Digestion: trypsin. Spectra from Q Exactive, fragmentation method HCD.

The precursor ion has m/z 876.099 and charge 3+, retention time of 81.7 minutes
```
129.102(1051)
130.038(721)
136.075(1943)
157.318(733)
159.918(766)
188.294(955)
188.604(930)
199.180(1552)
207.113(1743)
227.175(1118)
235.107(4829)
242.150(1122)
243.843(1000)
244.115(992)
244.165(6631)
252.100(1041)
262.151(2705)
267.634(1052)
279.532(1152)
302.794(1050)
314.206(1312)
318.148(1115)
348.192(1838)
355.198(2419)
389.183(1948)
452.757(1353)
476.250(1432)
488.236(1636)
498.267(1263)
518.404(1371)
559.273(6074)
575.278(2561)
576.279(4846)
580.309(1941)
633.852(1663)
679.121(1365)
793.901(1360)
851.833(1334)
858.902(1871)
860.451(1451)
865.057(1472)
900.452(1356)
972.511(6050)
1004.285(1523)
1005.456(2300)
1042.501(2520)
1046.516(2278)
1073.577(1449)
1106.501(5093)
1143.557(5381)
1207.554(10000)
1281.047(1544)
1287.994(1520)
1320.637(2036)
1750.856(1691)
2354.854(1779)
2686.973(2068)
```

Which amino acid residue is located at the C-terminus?
Lysine, written K.

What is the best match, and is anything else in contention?
YALQNAASVAGLM(ox)ITTEAM(ox)VADEPK (0.99)

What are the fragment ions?
129.10  y1-H2O
136.08  Imm-Y
207.11  a2
235.11  b2
242.15  int(LQ)
244.17  y2
318.15  int(GLM(ox))
348.19  b3
355.20  y3-H2O
389.18  int(AGLM(ox))
476.25  b4
488.24  y4
559.27  y5
900.45  b9-H2O
1005.46  y9
1042.50  y10-CH4SO
1046.52  b11
1106.50  y10
1143.56  y11-CH4SO
1207.55  y11
1320.64  y12
1750.86  b17